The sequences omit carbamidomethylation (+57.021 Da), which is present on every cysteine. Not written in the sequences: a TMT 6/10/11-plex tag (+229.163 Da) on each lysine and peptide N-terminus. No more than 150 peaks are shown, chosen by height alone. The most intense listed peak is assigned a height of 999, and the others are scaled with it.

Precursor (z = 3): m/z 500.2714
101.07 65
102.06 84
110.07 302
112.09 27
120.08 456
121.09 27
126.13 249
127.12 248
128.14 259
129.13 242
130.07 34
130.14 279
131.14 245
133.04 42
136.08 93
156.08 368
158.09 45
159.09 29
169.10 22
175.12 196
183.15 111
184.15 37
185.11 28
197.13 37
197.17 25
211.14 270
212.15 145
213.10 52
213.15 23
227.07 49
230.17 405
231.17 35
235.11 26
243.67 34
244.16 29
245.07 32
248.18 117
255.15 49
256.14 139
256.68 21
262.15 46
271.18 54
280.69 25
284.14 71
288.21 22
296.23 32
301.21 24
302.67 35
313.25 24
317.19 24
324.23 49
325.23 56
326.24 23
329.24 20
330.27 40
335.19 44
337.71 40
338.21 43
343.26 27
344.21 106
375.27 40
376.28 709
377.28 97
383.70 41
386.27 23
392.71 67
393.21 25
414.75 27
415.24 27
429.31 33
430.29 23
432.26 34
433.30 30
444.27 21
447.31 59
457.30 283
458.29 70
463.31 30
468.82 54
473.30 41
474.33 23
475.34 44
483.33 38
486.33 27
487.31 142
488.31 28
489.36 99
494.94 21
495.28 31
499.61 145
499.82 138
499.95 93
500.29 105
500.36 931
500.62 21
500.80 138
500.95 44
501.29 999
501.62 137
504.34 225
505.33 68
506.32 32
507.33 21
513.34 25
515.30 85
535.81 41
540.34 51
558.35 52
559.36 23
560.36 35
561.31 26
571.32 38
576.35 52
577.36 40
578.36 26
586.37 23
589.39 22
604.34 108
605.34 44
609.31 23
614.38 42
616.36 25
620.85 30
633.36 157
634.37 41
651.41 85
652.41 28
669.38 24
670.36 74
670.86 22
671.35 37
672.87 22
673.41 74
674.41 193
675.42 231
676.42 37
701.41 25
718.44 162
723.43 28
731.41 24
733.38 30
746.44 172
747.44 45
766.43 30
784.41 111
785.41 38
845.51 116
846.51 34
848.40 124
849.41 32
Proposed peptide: NLM(ox)EDFQK (0.99)
PTMs: oxidation on M3 | Molecular formula: C60[13C]8H109N13[15N]2O20S | Theoretical neutral mass: 1497.7903 Da | Share of listed intensity explained: 35% | Backbone bonds with an ion: 6 of 7 | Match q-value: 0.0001 | Organism: Rattus norvegicus | Observed mass: 1497.792 Da
Fragment matches:
ion	m/z
Q immonium	101.07
E immonium	102.06
F immonium	120.08
F immonium isotope	121.09
reporter	126.13
reporter	127.12
reporter	128.14
reporter	129.13
reporter	130.14
reporter	131.14
cleaved tag	230.17
cleaved tag isotope	231.17
y2-17^2+	244.16
b1	344.21
y1	376.28
y1 isotope	377.28
b2	457.30
y2-18	486.33
y2-17	487.31
y2-17 isotope	488.31
y2	504.34
b3-64	540.34
y3	651.41
y3 isotope	652.41
b4-64	669.38
b4	733.38
y4	766.43
b5-64	784.41
b5-64 isotope	785.41
b5	848.40
b5 isotope	849.41

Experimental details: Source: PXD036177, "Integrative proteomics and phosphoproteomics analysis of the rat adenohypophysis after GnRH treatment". Origin (species): Rattus norvegicus. The enzyme used for digestion was trypsin. MS/MS on Q Exactive HF, fragmentation by HCD.